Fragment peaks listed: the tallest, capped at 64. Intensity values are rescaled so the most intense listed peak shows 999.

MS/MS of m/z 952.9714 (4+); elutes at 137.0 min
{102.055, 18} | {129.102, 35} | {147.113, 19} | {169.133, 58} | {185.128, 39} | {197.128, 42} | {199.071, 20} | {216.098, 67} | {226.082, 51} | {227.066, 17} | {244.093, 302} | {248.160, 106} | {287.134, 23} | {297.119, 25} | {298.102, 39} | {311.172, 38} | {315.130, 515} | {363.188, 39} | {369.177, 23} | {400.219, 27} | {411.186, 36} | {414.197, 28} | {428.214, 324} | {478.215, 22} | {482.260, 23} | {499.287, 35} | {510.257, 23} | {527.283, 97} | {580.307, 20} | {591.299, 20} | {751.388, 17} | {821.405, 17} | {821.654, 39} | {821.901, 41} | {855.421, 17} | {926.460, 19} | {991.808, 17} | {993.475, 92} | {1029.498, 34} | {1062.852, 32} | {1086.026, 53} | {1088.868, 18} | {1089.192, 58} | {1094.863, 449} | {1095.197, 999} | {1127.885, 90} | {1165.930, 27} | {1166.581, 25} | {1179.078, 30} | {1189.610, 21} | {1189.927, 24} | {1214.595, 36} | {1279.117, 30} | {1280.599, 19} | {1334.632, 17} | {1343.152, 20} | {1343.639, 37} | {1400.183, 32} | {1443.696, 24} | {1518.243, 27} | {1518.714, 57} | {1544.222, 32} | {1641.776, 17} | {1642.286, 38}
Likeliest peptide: NEALVPVNSSLQEAWGKPEEEQRGLQEAQLDDTK (prob. 99%)
Error: +0.4 ppm
Backbone bonds with an ion: 17 of 33
Precursor neutral mass: 3807.856 Da
Order not shown by the fragments: N1-E2, P6-V7, N8-L11, G16-K17, P18-E21, Q22-Q29
Peak labels: 102.055 = immonium E, 129.102 = y1-H2O, 147.113 = y1, 169.133 = int VP-CO, 185.128 = int AL, 197.128 = int VP, 216.098 = a2, 226.082 = b2-H2O, 227.066 = b2-NH3, 244.093 = b2, 248.160 = y2, 287.134 = a3, 297.119 = b3-H2O, 298.102 = b3-NH3, 311.172 = int PVN, 315.130 = b3, 363.188 = y3, 400.219 = a4, 411.186 = b4-NH3, 428.214 = b4, 478.215 = y4, 499.287 = a5, 510.257 = b5-NH3, 527.283 = b5, 591.299 = y5, 751.388 = y13²⁺, 993.475 = y17²⁺, 1029.498 = y27³⁺, 1086.026 = y19²⁺, 1094.863 = y29³⁺, 1095.197 = y29³⁺ M+1, 1127.885 = y30³⁺, 1179.078 = y20²⁺, 1214.595 = y21²⁺, 1279.117 = y22²⁺, 1334.632 = y23-NH3²⁺, 1343.152 = y23²⁺, 1641.776 = y29²⁺, 1642.286 = y29²⁺ M+1

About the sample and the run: The sample comes from Homo sapiens. Protein digestion was performed with trypsin. The technique used to fragment the peptides was HCD.